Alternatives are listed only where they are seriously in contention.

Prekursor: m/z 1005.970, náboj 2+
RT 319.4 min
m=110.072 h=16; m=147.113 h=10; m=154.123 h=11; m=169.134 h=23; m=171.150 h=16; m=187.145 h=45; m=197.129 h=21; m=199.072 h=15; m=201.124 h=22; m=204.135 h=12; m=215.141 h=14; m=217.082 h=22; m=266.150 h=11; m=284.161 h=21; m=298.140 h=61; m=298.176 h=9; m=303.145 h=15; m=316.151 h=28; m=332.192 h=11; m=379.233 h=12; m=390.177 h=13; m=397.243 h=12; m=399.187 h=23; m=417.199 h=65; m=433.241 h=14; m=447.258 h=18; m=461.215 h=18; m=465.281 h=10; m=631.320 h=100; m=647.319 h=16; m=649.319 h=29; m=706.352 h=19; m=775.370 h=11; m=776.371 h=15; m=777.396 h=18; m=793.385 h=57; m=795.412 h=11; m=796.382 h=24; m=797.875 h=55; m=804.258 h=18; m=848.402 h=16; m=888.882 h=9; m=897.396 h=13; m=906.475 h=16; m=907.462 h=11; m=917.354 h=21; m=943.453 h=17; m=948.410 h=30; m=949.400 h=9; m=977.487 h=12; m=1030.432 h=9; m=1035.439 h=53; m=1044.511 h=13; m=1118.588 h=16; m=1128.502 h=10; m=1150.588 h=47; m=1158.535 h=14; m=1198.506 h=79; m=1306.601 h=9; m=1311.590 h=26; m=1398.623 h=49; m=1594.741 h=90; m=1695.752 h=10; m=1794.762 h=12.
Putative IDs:
1. DTVTPVSIYSGDESVASHF (99%)
Formula: C88H131N21O33
Share of listed intensity explained: 53%
Backbone bonds with an ion: 12 of 18
Taxon: Homo sapiens
Order taken from the database: D1-T2, P5-V6, G11-E13, S14-V15, H18-F19
Marked peaks:
ion	m/z
y2	303.145
y3	390.177
y4	461.215
y6	647.319
y9	948.410
y10	1035.439
y11	1198.506
y12	1311.590
y13	1398.623
y15	1594.741
y15(2+)	797.875
y16(2+)	848.402
b2	217.082
b3	316.151
b4	417.199
b2-H2O	199.072
b3-H2O	298.140
b4-H2O	399.187
internal-PV-CO	169.134
internal-PV	197.129
internal-TV	201.124
internal-PVS-H2O	266.150
internal-PVS	284.161
internal-VTP	298.176
internal-VTPV	397.243
immonium H	110.072

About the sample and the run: Sample: Homo sapiens. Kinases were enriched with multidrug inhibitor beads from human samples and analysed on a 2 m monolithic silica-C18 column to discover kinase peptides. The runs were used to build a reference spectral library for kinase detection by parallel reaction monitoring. Fragmented by HCD.